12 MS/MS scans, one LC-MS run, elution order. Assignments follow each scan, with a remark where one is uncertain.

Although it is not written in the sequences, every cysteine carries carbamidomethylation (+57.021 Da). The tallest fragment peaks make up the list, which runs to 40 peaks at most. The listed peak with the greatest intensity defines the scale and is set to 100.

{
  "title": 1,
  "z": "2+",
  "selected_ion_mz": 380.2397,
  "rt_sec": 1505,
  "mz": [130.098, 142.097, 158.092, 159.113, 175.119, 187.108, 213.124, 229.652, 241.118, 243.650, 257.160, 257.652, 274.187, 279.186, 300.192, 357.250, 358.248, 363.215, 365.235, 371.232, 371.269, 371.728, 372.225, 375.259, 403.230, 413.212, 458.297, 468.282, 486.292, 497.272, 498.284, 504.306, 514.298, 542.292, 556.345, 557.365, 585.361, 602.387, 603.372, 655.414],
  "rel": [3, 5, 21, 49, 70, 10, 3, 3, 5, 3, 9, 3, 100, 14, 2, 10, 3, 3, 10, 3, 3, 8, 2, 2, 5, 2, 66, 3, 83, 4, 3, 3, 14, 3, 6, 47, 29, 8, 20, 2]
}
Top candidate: unassigned

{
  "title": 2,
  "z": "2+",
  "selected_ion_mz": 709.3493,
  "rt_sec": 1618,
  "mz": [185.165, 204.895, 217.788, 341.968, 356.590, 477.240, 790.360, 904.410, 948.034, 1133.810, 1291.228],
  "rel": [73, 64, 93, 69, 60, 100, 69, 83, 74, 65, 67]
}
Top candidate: IVTEAGGPTDGSASR
Confidence: weak, 60%
Fragment assignments: a2 185.165, y5 477.240, y8 790.360, y10 904.410

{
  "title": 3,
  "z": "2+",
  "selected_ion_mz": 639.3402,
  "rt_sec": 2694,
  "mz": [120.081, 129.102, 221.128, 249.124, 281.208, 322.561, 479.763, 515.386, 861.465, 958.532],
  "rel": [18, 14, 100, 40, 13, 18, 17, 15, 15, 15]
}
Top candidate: TFAPANVTTEVK
Confidence: strong, 90%
Modifications: none; Theoretical neutral mass: 1276.6663 Da
Fragment assignments: imm(F) 120.081, y1-H2O 129.102, a2 221.128, b2 249.124, y9^2+ 479.763, y8 861.465, y9 958.532

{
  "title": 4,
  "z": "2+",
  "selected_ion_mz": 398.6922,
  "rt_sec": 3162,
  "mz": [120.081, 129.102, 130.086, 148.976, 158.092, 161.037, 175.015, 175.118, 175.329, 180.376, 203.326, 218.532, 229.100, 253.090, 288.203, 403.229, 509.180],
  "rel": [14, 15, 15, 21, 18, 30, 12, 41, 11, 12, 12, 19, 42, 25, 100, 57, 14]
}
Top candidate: not identified

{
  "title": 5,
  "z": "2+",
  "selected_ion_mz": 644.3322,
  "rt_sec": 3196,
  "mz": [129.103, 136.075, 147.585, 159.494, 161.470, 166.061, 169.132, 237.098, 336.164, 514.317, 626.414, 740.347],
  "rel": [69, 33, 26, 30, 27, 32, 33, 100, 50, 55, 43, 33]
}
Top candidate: (+27.99)-HAVIVYDDLSK
Confidence: weak, 40%
Fragment assignments: y1-H2O 129.103, imm(Y) 136.075, b1 166.061, b2 237.098, b3 336.164, y6 740.347

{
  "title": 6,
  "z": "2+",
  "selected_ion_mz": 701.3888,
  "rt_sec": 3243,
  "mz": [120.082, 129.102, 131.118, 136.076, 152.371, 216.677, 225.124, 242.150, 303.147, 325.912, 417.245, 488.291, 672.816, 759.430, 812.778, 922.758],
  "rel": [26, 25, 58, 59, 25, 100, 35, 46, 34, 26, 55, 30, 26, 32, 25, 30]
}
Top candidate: LQNSSLSAIAAAQK
Confidence: strong, 90%
Modifications: none; Theoretical neutral mass: 1400.7623 Da
Fragment assignments: y1-H2O 129.102, b2-NH3 225.124, b2 242.150, y4 417.245, y5 488.291, y8 759.430

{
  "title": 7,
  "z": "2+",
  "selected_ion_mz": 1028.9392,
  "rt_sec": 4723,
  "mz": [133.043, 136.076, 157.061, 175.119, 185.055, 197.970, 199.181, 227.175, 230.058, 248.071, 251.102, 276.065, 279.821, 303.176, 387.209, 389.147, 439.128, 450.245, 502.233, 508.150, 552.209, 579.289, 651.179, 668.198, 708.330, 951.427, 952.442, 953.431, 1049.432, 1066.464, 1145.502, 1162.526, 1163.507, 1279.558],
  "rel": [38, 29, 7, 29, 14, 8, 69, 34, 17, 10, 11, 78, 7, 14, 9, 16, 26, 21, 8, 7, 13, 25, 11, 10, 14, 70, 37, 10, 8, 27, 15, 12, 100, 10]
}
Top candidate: IICDYNDPN(+0.98)GWEEFQR
Confidence: strong, 90%
Modifications: deamidation on N9; Theoretical neutral mass: 2055.8633 Da
Fragment assignments: imm(C(cam)) 133.043, imm(Y) 136.076, y1 175.119, a2 199.181, b2 227.175, int CD-CO 248.071, int CD 276.065, y2 303.176, b3 387.209, int ICD 389.147, int CDY 439.128, y3 450.245, b4 502.233, int ICDY 552.209, y4 579.289, y5 708.330, y7 951.427, y8-NH3 1049.432, y8 1066.464, y9-H2O 1145.502, y9 1163.507

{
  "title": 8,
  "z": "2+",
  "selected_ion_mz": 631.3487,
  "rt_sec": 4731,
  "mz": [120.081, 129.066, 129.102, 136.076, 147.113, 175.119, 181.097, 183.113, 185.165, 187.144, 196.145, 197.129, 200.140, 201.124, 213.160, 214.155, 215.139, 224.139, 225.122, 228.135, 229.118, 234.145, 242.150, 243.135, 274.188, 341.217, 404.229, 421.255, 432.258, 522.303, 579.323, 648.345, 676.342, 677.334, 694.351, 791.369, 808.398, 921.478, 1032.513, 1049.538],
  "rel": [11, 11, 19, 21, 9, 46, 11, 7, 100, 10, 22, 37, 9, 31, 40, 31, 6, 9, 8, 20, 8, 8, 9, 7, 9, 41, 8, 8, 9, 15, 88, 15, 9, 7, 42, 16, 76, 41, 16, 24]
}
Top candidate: LVQINN(+0.98)GTFVR
Confidence: very strong, 99%
Modifications: deamidation on N6; Theoretical neutral mass: 1260.6826 Da
Fragment assignments: imm(F) 120.081, y1 175.119, a2 185.165, int VQ-CO 200.140, b2 213.160, int QI-CO 214.155, int VQ 228.135, int QI 242.150, y2 274.188, b3 341.217, y3-NH3 404.229, y3 421.255, y4 522.303, y5 579.323, y6-H2O 676.342, y6 694.351, y7-NH3 791.369, y7 808.398, y8 921.478, y9-NH3 1032.513, y9 1049.538

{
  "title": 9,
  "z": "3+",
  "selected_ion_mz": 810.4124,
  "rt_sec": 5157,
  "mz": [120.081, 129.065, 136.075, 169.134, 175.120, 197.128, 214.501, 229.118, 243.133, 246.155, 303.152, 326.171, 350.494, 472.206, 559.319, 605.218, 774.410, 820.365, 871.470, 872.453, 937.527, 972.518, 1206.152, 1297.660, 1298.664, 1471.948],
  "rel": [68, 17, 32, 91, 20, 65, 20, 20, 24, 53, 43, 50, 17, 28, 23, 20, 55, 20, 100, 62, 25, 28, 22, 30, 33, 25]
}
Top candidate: N(+0.98)GVEASFLEALPVETPSGAAIEAR
Confidence: strong, 90%
Modifications: deamidation on N1; Theoretical neutral mass: 2428.2122 Da
Fragment assignments: imm(F) 120.081, int GA 129.065, int PV-CO 169.134, y1 175.120, int PV 197.128, int VE 229.118, int LE 243.133, y2 246.155, int PVE 326.171, b5 472.206, y5 559.319, y8 774.410, y9 871.470, y10 972.518, y13 1297.660, y13 isotope 1298.664

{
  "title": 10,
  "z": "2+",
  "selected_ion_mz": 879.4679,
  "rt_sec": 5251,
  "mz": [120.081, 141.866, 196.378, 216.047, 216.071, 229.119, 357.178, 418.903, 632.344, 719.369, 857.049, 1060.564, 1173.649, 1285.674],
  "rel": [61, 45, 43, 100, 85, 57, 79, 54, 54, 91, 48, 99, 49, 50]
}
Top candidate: IDLDQLLDLSSEQLR
Confidence: strong, 90%
Modifications: none; Theoretical neutral mass: 1756.9207 Da
Fragment assignments: b2 229.119, int LDQ 357.178, y5 632.344, y6 719.369, y9 1060.564, y10 1173.649

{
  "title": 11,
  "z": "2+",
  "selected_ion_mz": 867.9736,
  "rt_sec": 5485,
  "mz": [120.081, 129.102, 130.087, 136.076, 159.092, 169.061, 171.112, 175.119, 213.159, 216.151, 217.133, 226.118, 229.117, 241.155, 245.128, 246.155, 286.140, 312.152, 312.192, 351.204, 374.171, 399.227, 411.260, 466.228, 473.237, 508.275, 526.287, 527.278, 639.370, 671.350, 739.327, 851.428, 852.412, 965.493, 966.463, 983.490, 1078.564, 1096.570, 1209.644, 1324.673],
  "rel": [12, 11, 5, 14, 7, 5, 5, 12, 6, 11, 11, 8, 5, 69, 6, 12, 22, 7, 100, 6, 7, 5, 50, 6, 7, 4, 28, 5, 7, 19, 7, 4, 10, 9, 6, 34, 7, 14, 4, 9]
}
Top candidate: (+27.99)-VLAVDLLNPTPQAEAR
Confidence: strong, 90%
Modifications: formylation on the N-terminus; Theoretical neutral mass: 1733.9312 Da
Fragment assignments: int AV 171.112, y1 175.119, a2 213.159, int PQ 226.118, int DL 229.117, b2 241.155, y2 246.155, int AVD 286.140, b3 312.192, int LAVD 399.227, b4 411.260, b5-H2O 508.275, b5 526.287, b6 639.370, y6 671.350, y8-NH3 852.412, y9-NH3 966.463, y9 983.490, y10-H2O 1078.564, y10 1096.570, y12 1324.673

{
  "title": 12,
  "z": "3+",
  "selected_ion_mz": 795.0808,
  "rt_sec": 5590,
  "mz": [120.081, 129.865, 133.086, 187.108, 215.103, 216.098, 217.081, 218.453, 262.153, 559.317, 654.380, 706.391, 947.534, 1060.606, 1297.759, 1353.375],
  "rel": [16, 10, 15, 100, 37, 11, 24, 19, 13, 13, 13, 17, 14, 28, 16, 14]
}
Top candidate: DVTDAEASQAVHVLQLFLSSPR
Confidence: weak, 60%
Fragment assignments: imm(F) 120.081, a2 187.108, b2 215.103, int SQ 216.098, int TD 217.081, y5 559.317, y6 706.391, y8 947.534, y9 1060.606

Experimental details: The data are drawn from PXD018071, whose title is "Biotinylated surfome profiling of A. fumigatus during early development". Species of origin: Aspergillus fumigatus CEA10. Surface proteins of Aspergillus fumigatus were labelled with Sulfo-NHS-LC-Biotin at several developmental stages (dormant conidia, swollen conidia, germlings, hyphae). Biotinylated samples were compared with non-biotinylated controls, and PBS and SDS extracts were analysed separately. The enzyme used for digestion was trypsin. Data acquired on Q Exactive HF.